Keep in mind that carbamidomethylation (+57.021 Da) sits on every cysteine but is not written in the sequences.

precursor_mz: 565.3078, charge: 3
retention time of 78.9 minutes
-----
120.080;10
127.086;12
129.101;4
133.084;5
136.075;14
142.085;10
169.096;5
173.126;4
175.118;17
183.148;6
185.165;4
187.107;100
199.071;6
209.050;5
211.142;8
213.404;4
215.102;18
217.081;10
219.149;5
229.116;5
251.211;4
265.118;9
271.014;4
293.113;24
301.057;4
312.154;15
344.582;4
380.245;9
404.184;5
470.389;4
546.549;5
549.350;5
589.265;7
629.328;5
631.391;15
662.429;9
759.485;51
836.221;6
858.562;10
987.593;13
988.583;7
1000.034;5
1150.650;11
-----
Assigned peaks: 549.350 [y4] | 662.429 [y5 +I] | 759.485 [y6 +P] | 380.245 [y6^2] | 858.562 [y7 +V] | 987.593 [y8 +E] | 1150.650 [y9 +Y] | 215.102 [b2 +DV] | 129.101 [y1-18] | 187.107 [a2] | 183.148 [int PI-28] | 199.071 [int DT-18] | 211.142 [int PI] | 217.081 [int DT] | 229.116 [int EV] | 265.118 [int YE-28] | 293.113 [int YE] | 120.080 [F immonium] | 136.075 [Y immonium]
Proposed peptide: DVDTIYEVPIVFRK (99%)
PTMs: none | Elemental formula: C79H124N18O23 | Precursor mass error: -4.2 ppm | Bond coverage: 7 of 13 | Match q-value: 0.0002 | Organism: Nitrospira moscoviensis | Measured neutral mass: 1692.902 Da | Residues the ladder does not order: D1-V2, D3-I5, V11-K14

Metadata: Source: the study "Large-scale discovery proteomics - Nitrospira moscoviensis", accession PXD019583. The sample under study is from Nitrospira moscoviensis. Sample conditions: run type: fraction series; strain: M-1; genome: NZ_CP011801.1; material: cells; medium: NOB mineral salts medium with nitrite; setting: membrane bioreactor, steady state; extract: soluble protein fraction, high pH reversed-phase fractionated; fraction: high pH fraction 5. enzyme=trypsin. Acquisition was done on Q Exactive.